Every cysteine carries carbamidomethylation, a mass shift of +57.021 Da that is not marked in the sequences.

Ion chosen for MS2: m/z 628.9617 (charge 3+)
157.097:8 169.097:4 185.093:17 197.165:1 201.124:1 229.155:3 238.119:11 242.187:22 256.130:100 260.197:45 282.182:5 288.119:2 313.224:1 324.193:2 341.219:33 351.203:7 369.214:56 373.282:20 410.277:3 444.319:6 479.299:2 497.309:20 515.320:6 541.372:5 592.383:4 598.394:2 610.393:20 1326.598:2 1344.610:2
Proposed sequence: no confident match
Observed mass: 1883.863 Da

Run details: Taxonomy: Caenorhabditis elegans. Experimental condition: strain: syp-4::ha(ie29); gfp::cosa-1(meIs8); genotype: HA-tagged SYP-4, GFP-tagged COSA-1; material: meiotic nuclei from germline; time: young adult (48 hours after L1); medium: peptone-enriched nematode growth medium with E. coli OP50; treatment: bait: anti-HA antibody (SYP-4::HA); extract: anti-HA immunoprecipitation, in-gel digestion. The digestion used chymotrypsin.